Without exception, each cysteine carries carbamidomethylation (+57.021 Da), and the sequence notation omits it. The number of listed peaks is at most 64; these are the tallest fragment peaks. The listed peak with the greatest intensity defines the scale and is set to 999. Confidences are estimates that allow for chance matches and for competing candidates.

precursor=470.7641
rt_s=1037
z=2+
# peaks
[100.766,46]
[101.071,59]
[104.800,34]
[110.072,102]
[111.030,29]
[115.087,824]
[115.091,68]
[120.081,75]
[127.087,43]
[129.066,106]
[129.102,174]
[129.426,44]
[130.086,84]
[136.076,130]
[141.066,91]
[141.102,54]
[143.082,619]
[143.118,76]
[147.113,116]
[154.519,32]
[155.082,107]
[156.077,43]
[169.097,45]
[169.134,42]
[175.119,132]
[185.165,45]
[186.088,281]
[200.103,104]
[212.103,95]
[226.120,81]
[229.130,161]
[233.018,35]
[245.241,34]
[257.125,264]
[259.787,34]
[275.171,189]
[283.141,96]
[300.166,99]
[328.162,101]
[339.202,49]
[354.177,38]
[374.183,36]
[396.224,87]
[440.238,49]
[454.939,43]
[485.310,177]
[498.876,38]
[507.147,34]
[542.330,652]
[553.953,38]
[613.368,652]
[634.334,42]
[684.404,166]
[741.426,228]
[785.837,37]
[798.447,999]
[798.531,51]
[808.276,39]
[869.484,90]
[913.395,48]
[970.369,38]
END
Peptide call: AAGGAAGPLGAK
Estimated confidence: 0.99
Mods: none
Molecular formula: C40H69N13O13
Precursor error: -0.1 ppm
Share of listed intensity explained: 76%
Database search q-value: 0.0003
Taxon: Mycobacterium tuberculosis
Observed mass: 939.514 Da
Peak labels: 147.113 (y1) | 275.171 (y3) | 485.310 (y5) | 542.330 (y6) | 613.368 (y7) | 684.404 (y8) | 741.426 (y9) | 798.447 (y10) | 869.484 (y11) | 143.082 (b2) | 200.103 (b3) | 257.125 (b4) | 328.162 (b5) | 129.102 (y1-H2O) | 130.086 (y1-NH3) | 115.087 (a2) | 229.130 (a4) | 300.166 (a5) | 101.071 (AG-CO internal) | 127.087 (GP-CO internal) | 129.066 (AG internal) | 155.082 (GP internal) | 186.088 (AGG internal) | 226.120 (AGP internal) | 339.202 (AGPL internal)

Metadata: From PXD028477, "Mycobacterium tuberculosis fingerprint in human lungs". Organisms in this study: Homo sapiens and Mycobacterium tuberculosis H37Rv. Digestion was done with trypsin. Tandem mass spectra were obtained on Q Exactive HF-X.